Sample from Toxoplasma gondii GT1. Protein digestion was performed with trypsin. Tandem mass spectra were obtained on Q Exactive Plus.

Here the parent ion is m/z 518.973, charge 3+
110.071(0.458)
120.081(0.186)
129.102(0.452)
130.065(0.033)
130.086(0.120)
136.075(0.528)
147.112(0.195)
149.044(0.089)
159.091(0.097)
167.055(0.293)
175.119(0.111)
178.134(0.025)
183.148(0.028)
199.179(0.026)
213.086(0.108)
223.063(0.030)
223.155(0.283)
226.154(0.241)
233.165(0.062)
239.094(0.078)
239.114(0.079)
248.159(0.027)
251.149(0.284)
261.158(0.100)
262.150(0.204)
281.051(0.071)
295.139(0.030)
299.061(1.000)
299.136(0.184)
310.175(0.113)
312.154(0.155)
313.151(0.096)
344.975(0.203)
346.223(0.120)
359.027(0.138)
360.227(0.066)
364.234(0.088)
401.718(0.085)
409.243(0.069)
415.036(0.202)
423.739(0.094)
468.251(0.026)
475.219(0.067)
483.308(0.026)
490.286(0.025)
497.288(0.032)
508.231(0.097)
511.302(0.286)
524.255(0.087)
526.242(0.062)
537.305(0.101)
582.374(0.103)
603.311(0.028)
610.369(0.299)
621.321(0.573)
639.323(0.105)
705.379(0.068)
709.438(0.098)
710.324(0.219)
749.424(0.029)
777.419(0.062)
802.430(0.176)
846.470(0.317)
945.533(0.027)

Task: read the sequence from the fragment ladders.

The precursor's neutral mass is 1553.897 Da, given m/z 518.973 and charge 3+.

y-ion ladder, read starting at the C-terminus, from H2O plus a proton (19.018):
y1 147.112: +128.094 = K
y2 310.175: +163.063 = Y
y3 409.243: +99.068 = V
y5 621.321: +212.078 = possibly D + P (order not shown)
y6 749.424: +128.103 = K
y7 846.470: +97.046 = P
y8 945.533: +99.063 = V
Delta (MH+ - last y): 609.37 = a stretch that the mass alone does not identify

Start at 1.007 (a proton) and follow the b series from the N-terminus:
b2 251.149: +250.142 = possibly H + L/I (order not shown)
b3 364.234: +113.085 = L/I
b4 511.302: +147.068 = F
b5 610.369: +99.067 = V
b6 709.438: +99.069 = V

Together the steps give <gap 250.142>LFVVPK<gap 212.078>VYK, with each open stretch written as its mass. Mass does not tell L from I, so L stands for either.

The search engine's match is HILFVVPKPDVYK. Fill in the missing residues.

HI accounts for the 250.142 gap (calc. 250.143).
PD accounts for the 212.078 gap (calc. 212.080).
Its calculated mass is 1553.897 Da, and the precursor gives 1553.897.

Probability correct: 99%
Peak labels: 110.071 Imm-H; 120.081 Imm-F; 129.102 y1-H2O; 130.086 y1-NH3; 136.075 Imm-Y; 147.112 y1; 213.086 internal PD; 223.155 a2; 226.154 internal PK; 233.165 internal LF-CO; 251.149 b2; 261.158 internal LF; 310.175 y2; 312.154 internal PDV; 346.223 b3-H2O; 360.227 internal LFV; 364.234 b3; 409.243 y3; 423.739 y7²⁺; 475.219 internal PDVY; 483.308 a4; 511.302 b4; 537.305 internal PKPDV; 582.374 a5; 603.311 y5-H2O; 610.369 b5; 621.321 y5; 709.438 b6; 749.424 y6; 846.470 y7; 945.533 y8
Looks chimeric with: HTWTLLPSQLETK (3+, m/z 518.62): 239.114 b2; 248.159 y2; 490.286 y4; 526.242 b4; 639.323 b5; 705.379 y6; 802.430 y7